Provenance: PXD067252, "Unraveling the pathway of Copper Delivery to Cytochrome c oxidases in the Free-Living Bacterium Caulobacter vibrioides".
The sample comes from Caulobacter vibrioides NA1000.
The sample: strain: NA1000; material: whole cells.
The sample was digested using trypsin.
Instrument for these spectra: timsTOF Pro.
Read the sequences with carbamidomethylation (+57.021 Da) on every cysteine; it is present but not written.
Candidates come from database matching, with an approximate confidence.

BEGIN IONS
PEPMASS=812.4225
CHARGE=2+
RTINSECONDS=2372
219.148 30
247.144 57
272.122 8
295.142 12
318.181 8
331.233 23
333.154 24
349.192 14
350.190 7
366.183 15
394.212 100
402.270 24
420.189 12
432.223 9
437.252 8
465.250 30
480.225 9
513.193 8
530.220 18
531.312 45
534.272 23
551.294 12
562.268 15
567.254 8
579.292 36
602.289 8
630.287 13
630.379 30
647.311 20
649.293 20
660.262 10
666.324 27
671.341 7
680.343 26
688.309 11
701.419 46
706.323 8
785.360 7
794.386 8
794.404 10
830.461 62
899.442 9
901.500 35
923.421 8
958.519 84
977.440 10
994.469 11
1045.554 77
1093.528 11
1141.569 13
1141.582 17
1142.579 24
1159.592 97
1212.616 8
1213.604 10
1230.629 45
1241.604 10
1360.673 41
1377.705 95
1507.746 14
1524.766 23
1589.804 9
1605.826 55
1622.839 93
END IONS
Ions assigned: 394.212 is b3+ | 1159.592 is y12+ | 1377.705 is y14+ | 958.519 is y10+ | 1045.554 is y11+ | 830.461 is y8+ | 247.144 is b2+ | 701.419 is y7+ | 531.312 is y5+ | 1230.629 is y13+ | 1360.673 is y14-NH3+ | 579.292 is b5+ | 901.500 is y9+ | 630.379 is y6+ | 465.250 is b4+ | 219.148 is a2+ | 666.324 is b6+ | 680.343 is y14-H2O++ | 333.154 is int FAN | 1142.579 is y12-H2O+ iso1 | 402.270 is y4+ | 331.233 is y3+ | 1524.766 is y15+ | 649.293 is b6-NH3+ | 1141.582 is y12-H2O+ | 562.268 is b5-NH3+ | 366.183 is int FFA | 1507.746 is y15-NH3+ | 551.294 is a5+ | 295.142 is int FF | 420.189 is int FANS | 994.469 is b10+ | 1093.528 is b11+ | 977.440 is b10-NH3+ | 1213.604 is y13-NH3+ | 480.225 is int FFAN | 706.323 is b7-NH3+ | 923.421 is b9+ | 272.122 is int AEA | 437.252 is a4+ | 794.386 is b8+ | 1212.616 is y13-H2O+
Sequences that fit:
#1 VFFANSGAEAVEAAIK (very high)
Modifications: none | Monoisotopic mass: 1622.8304 Da | Taxon: Caulobacter vibrioides | Order not fixed by the main ion series: A14-K16